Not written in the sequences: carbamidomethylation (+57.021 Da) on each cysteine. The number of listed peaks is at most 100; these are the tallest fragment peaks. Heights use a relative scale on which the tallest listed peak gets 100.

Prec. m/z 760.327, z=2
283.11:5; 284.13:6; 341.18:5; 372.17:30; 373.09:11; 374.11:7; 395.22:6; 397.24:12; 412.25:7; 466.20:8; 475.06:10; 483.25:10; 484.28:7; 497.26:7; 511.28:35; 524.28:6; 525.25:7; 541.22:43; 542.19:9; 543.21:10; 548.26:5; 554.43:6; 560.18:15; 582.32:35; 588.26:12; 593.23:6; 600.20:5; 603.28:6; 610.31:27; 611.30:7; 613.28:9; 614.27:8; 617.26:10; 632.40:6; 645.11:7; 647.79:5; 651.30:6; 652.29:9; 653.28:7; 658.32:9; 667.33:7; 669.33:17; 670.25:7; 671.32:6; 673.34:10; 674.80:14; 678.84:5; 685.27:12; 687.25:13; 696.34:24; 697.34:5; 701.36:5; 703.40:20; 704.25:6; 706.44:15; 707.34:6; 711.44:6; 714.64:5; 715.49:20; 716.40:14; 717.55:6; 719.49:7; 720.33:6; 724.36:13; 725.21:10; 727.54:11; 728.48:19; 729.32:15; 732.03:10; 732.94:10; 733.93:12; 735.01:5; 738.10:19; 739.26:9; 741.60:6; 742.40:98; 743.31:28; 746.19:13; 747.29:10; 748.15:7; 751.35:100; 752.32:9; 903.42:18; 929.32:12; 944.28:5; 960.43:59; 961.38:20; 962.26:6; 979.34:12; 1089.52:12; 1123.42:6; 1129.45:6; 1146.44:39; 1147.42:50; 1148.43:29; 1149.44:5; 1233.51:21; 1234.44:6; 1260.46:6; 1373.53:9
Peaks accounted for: y3 397.24, y5 541.22, y6 669.33, y8 903.42, y9 960.43, y10 1089.52, y11 1146.44, y12 1233.51, y13^2+ 674.80, y14^2+ 703.40, b4 374.11, b6 560.18, b10 979.34, b12 1123.42, b13 1260.46, b14 1373.53, b14^2+ 687.25, y4-H2O 466.20, y5-NH3 524.28, y6-H2O 651.30, y6-NH3 652.29, y11-NH3 1129.45, b6-NH3 543.21, b7-NH3 600.20, b8-H2O 746.19, b7 or y12^2+ 617.26, precursor-H2O^2+ 751.35, y6 M+1 670.25, y12 M+1 1234.44
Best hit: NGDSGEGFSQGSHLQ (confident, 99%)
Theoretical neutral mass: 1518.6335 Da | Explained intensity: 36% | Bonds covered: 12 of 14 | Measured neutral mass: 1518.639 Da

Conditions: The sample: run type: standard; material: synthetic tryptic peptide pool. Spectra from Orbitrap Fusion ETD, fragmentation method CID. Low-resolution MS/MS; allow 0.5 m/z on fragment masses. Sample: chemically synthesised peptides.